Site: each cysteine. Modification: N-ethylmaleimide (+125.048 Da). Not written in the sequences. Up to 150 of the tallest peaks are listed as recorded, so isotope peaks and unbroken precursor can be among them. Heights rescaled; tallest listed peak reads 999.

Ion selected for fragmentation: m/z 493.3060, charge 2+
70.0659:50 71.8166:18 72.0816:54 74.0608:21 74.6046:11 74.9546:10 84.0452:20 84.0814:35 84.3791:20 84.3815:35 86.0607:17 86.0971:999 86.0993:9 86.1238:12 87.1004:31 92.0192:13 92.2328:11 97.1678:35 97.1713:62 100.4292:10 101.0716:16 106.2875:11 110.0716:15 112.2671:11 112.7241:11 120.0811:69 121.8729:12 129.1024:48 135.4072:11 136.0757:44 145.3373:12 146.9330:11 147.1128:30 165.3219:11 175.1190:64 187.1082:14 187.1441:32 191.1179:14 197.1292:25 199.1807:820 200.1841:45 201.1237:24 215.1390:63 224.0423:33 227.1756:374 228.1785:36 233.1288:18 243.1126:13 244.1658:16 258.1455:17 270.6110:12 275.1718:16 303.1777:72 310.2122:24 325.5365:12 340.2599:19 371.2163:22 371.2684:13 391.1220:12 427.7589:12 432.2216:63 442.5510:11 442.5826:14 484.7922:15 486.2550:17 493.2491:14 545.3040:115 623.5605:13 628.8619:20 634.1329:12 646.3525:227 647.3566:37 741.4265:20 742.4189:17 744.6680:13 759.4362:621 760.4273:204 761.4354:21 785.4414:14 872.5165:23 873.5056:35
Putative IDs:
* LILTIEQR (0.99)
Formula: C44H80N12O13; Matched intensity: 74%; Protein match: Ran-binding protein 16 (Ranbp16, Q9GQN0); Protein positions: 865-872; Organism: Drosophila melanogaster; Order not shown by the fragments: none
Annotated peaks:
175.12 → y1
303.18 → y2
432.22 → y3
545.30 → y4
646.35 → y5
759.44 → y6
872.52 → y7
227.18 → b2
340.26 → b3
741.43 → y6-18
371.22 → y6-18^2
427.76 → y7-18^2
199.18 → a2
484.79 → prec-17^2
187.14 → int LT-28
197.13 → int LT-18
215.14 → int LT
74.06 → immonium T
84.05 → immonium E-18
86.10 → immonium L/I
101.07 → immonium Q
87.10 → immonium L/I iso1
200.18 → a2 iso1
228.18 → b2 iso1
647.36 → y5 iso1

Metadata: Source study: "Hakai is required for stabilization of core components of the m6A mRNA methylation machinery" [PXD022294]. Species sampled: Drosophila melanogaster. Experimental condition: strain: S2R+; material: cells; genotype: control knockdown (lacZ dsRNA). Protease used: trypsin. Fragmentation: HCD; instrument: Q Exactive Plus.